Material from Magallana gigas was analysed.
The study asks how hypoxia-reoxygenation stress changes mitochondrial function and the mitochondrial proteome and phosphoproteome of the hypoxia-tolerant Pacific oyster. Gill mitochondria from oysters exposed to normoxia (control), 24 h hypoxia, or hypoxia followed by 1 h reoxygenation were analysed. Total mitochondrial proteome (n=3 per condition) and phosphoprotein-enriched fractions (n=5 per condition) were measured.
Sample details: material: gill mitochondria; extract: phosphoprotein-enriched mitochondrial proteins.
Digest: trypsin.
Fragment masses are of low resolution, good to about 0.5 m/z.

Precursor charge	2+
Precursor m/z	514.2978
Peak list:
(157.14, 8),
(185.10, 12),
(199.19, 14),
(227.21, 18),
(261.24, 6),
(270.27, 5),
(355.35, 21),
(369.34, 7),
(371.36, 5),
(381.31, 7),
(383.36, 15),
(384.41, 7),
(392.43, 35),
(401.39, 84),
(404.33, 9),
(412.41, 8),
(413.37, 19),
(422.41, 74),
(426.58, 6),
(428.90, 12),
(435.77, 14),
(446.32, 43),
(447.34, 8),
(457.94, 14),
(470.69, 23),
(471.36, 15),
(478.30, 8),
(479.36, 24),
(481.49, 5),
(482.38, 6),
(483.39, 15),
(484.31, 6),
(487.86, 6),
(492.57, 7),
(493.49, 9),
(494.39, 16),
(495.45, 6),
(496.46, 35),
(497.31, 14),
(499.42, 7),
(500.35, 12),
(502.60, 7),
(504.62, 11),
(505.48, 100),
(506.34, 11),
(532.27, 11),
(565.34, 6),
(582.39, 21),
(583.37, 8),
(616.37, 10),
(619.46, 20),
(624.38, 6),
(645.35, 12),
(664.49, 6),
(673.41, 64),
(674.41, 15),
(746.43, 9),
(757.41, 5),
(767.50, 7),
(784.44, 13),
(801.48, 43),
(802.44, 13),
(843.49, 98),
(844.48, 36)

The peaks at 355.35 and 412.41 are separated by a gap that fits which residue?
The peaks are 57.06 apart, matching glycine (G) with residue mass 57.02.

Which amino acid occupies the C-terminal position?
Lysine, written K.

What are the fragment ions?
[(261.24, "y2+"), (446.32, "y4+"), (616.37, "y6+"), (673.41, "y7+"), (801.48, "y8+"), (401.39, "y8++"), (457.94, "y9++"), (227.21, "b2+"), (355.35, "b3+"), (412.41, "b4+"), (582.39, "b6+"), (767.50, "b8+"), (784.44, "y8-NH3+"), (494.39, "b5-NH3+"), (565.34, "b6-NH3+"), (199.19, "a2+"), (483.39, "a5+"), (505.48, "precursor-H2O++"), (447.34, "y4+ isotope"), (495.45, "b5-NH3+ isotope"), (583.37, "b6+ isotope"), (674.41, "y7+ isotope"), (802.44, "y8+ isotope")]

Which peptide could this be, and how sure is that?
LLQGVAGQNK [firm]

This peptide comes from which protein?
Multidrug resistance protein 1 (A0A8W8MIK6), residues 968 to 977; it is shared, with other genes numbering 2.

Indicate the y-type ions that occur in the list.
y2, y4, y6, y7, y8 and y9.

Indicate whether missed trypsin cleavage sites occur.
No site was missed.